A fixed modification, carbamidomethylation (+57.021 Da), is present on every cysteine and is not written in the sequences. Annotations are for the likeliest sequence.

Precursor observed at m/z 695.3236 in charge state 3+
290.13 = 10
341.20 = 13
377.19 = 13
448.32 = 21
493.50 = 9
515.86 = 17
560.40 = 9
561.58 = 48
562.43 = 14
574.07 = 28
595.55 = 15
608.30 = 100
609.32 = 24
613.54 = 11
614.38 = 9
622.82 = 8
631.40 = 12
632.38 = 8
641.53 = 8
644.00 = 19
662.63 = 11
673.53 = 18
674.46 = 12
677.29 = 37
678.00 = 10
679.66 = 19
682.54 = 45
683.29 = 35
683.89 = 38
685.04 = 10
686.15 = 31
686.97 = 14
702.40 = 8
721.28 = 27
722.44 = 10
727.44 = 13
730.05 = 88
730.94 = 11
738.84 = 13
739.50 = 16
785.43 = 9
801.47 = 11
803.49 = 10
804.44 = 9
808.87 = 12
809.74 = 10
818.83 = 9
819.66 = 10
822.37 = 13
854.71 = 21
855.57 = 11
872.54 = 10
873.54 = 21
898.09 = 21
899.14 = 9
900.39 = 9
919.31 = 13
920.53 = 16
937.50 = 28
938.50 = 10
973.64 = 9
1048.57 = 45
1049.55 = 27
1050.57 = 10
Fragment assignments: y2 at 290.13; y3 at 377.19; y4 at 448.32; y5 at 608.30; y6 at 721.28; y7 at 822.37; y8 at 937.50; y12++ at 641.53; y14++ at 727.44; b7 at 560.40; b8 at 631.40; b9 at 702.40; b10 at 803.49; b13 at 1048.57; b16++ at 682.54; b17++ at 738.84; b19++ at 854.71; b20++ at 898.09; b10-H2O at 785.43; b16-H2O++ at 673.53; b17-H2O++ at 730.05; y5 iso1 at 609.32; y6 iso1 at 722.44; y8 iso1 at 938.50; b13 iso1 at 1049.55
Top candidate: TGAGATTAATSTGVDTICASDR - 0.99
Chemical formula: C81H138N26O36S
Precursor error: +0.1 ppm
Share of listed intensity explained: 50%
Bonds covered: 12 of 21
Protein match: Pherophorin domain-containing protein (CHLRE_14g612633v5, A0A2K3CXE4)
Location: 10062-10083
Neutral mass: 2082.949 Da
Residues the ladder does not order: T1-T7, S11-G13, D21-R22

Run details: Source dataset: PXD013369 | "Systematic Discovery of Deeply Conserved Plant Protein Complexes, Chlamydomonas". Taxon: Chlamydomonas reinhardtii. Experimental condition: run type: fraction series; strain: UTEX 2337 (cell wall-less); material: whole cells; extract: nuclear extract (CelLytic PN kit); method: size exclusion fractionation (BioSep-SEC-s4000), Orbitrap Fusion; fraction: 27. The peptides result from digestion with trypsin. The fragment scans are low resolution (about ±0.5 m/z).